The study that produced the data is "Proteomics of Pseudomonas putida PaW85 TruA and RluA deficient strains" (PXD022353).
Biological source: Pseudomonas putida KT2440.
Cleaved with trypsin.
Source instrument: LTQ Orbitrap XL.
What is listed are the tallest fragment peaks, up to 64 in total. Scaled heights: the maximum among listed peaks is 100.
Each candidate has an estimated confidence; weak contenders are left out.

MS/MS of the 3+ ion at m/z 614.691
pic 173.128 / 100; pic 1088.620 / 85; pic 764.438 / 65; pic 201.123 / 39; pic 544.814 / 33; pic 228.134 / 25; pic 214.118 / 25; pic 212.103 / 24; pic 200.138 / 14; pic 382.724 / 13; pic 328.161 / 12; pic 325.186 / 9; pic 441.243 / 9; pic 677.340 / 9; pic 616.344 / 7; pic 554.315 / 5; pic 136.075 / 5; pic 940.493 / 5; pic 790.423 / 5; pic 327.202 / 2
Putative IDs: {"TVLNVNIPNLPLEHIR": "90%"}
Explained intensity: 93%; Backbone bonds with an ion: 3 of 15; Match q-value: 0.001; Taxon: Pseudomonas putida; Measured neutral mass: 1841.051 Da
Peak annotations:
pic 173.128 / 100 (a2); pic 1088.620 / 85 (y9); pic 764.438 / 65 (y6); pic 201.123 / 39 (b2); pic 544.814 / 33 (y9^2+); pic 228.134 / 25 (LN internal); pic 214.118 / 25 (NV internal); pic 212.103 / 24 (PN internal); pic 200.138 / 14 (LN-CO internal); pic 382.724 / 13 (y6^2+); pic 328.161 / 12 (NVN internal); pic 325.186 / 9 (NIP internal); pic 441.243 / 9 (LNVN internal); pic 677.340 / 9 (unknown); pic 616.344 / 7 (unknown); pic 554.315 / 5 (unknown); pic 136.075 / 5 (unknown); pic 940.493 / 5 (unknown); pic 790.423 / 5 (unknown); pic 327.202 / 2 (VLN internal)